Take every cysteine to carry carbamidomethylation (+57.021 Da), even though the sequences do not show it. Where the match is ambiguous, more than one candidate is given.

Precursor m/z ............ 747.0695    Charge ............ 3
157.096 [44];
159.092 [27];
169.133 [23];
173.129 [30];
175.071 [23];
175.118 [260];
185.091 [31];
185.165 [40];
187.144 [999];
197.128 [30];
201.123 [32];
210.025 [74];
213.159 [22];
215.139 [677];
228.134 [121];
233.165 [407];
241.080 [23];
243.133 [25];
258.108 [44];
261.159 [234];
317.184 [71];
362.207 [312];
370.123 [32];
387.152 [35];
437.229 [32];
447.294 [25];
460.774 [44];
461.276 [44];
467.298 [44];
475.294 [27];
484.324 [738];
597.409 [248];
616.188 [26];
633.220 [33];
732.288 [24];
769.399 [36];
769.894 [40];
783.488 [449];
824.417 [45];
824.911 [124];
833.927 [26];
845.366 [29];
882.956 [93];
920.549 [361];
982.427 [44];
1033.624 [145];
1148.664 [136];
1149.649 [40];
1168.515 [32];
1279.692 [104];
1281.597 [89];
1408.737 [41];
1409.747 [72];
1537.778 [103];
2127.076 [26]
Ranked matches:
  TLFIVQEEMDLHWIPVIR, almost certain, 99%
Precursor error: -0.2 ppm
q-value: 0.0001
Precursor neutral mass: 2238.187 Da
Residues the ladder does not order: T1-L2, V5-Q6, P15-I17
Matched peaks:
159.092  imm W
175.118  y1
185.165  int. IV-CO
187.144  a2
197.128  b2-H2O
213.159  int. IV
215.139  b2
228.134  int. VQ
233.165  int. LF-CO
258.108  int. QE
261.159  int. LF
362.207  b3
387.152  int. QEE
437.229  int. LHW
447.294  a4
460.774  y7++
461.276  y7++ isotope
467.298  y4-NH3
475.294  b4
484.324  y4
597.409  y5
769.399  y12++
769.894  y12++ isotope
783.488  y6
824.417  y13-H2O++
824.911  y13-NH3++
882.956  y14++
920.549  y7
1033.624  y8
1148.664  y9
1279.692  y10
1408.737  y11
1537.778  y12

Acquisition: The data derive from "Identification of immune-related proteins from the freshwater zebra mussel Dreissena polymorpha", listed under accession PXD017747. Species sampled: Dreissena polymorpha. Proteolytic enzyme: trypsin. Source instrument: Q Exactive HF.